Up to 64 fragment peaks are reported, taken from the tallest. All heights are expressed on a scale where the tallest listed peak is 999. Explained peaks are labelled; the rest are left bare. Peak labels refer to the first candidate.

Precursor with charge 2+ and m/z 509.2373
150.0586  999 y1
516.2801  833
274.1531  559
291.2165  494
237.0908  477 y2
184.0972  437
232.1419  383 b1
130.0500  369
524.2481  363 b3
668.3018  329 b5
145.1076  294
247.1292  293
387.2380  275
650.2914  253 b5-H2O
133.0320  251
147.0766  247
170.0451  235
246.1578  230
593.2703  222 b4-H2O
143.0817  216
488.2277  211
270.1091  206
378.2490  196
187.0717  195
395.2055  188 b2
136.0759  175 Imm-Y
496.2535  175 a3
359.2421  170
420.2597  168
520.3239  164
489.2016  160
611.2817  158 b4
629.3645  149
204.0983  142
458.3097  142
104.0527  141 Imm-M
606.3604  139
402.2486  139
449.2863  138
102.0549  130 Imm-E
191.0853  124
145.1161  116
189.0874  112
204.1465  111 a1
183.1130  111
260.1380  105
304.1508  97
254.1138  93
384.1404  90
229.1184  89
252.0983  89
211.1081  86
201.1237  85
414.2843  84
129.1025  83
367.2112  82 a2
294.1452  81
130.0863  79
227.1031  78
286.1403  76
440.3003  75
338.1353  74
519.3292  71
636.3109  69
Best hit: [iTRAQ4plex]-SYESGISM
Confidence: near certain
Elemental formula: C40[13C]3H68N9[15N]O16S | Calculated mass: 1016.4606 Da | Share of listed intensity explained: 32% | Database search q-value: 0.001 | From protein: Hydroxylysine kinase (HYKK, A2RU49) | Position in protein: 366-373

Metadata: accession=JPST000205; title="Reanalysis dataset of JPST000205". The biological material was derived from Homo sapiens. iTRAQ 4-plex labelled peptides from HCT116 clones, SCX fractionation, reversed-phase LC-MS/MS on LTQ Orbitrap Velos with HCD (and CID) fragmentation. The sample: strain: HCT116; material: cells; health: colorectal cancer; itraq mix: metastatic clone (116, 117) vs non-metastatic parent clone (114, 115). The proteins were cleaved with trypsin. Analysis was carried out on LTQ Orbitrap Velos.